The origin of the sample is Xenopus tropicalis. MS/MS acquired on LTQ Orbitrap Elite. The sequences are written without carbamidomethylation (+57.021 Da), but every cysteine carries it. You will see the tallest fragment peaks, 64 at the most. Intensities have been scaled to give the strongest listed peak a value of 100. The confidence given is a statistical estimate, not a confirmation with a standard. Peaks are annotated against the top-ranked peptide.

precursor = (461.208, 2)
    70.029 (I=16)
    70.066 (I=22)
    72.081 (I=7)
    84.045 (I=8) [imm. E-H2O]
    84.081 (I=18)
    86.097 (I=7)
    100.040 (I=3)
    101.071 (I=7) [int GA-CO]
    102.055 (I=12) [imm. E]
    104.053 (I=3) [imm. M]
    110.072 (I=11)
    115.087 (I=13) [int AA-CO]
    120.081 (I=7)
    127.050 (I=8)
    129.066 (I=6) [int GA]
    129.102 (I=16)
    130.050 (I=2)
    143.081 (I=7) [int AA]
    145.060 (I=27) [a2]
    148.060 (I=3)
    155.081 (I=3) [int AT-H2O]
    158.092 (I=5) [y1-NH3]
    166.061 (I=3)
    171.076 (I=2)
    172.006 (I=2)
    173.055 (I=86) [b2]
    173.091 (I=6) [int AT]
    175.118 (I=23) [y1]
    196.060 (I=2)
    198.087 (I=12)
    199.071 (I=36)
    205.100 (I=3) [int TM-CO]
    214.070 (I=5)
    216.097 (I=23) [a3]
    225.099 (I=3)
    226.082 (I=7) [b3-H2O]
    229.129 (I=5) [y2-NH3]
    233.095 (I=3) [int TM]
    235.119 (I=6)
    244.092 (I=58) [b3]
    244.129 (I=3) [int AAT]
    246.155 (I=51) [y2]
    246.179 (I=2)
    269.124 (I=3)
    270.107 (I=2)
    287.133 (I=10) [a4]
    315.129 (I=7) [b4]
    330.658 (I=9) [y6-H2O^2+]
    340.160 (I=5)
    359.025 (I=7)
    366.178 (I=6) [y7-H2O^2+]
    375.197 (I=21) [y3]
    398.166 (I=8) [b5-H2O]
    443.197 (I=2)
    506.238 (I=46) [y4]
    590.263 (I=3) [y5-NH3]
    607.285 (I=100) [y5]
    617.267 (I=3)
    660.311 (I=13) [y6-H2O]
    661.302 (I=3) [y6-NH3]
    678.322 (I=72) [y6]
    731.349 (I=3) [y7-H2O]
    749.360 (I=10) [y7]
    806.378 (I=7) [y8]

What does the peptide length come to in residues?
A total of 9 residues.

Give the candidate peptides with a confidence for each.
1. N[Deamidated]GAATMEAR	almost certain

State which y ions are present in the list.
y1, y2, y3, y4, y5, y6, y7 and y8.

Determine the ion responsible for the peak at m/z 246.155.
m/z 246.155, ion y2, the last 2 residues (AR), charge 1+.

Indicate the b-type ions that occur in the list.
b2, b3 and b4.